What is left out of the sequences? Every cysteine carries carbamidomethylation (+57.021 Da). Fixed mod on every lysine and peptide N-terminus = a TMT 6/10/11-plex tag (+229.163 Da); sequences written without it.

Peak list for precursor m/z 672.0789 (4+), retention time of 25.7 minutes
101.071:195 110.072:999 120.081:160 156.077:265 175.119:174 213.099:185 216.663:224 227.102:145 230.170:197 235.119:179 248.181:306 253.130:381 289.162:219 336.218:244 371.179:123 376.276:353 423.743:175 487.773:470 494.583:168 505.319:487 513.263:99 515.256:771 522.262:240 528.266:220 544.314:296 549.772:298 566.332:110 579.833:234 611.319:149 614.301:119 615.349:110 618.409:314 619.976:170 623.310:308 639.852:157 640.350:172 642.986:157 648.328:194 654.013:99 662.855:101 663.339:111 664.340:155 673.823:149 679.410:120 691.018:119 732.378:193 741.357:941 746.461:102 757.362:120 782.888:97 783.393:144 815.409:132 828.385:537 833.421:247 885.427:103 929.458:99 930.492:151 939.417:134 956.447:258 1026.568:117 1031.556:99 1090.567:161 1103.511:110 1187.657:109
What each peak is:
  101.07 immonium Q
  110.07 immonium H
  120.08 immonium F
  175.12 y1
  227.10 internal PE
  230.17 cleaved tag
  289.16 y2
  371.18 y6++
  494.58 b11+++
  515.26 y4
  528.27 b12+++
  549.77 b8++
  614.30 b9-H2O++
  619.98 b14+++
  623.31 b9++
  732.38 b5
  741.36 y6
  782.89 b12-H2O++
  783.39 b12-H2O++ isotope
  815.41 b6-H2O
  828.39 y7
  833.42 b6
  929.46 b14++
  939.42 y8-NH3
  956.45 y8
  1103.51 y9
Best hit: NETSATHQFVHTFQSPEPENR
Chance of being right: 0.99
Formula: C113[13C]4H174N33[15N]O39
Mass error: +3.1 ppm
Species: Rattus norvegicus
Measured neutral mass: 2684.286 Da
Order not shown by the fragments: N1-A5, H7-Q8, V10-H11, P16-E17, P18-E19

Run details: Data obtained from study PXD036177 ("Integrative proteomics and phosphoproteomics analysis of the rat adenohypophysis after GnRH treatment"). Sample origin: Rattus norvegicus. Recorded for this sample: material: adenohypophysis; multiplexed conditions: negative control and GnRH (gonadorelin) treated. Digestion of the proteins employed trypsin. How were the spectra acquired? On Q Exactive HF, using HCD.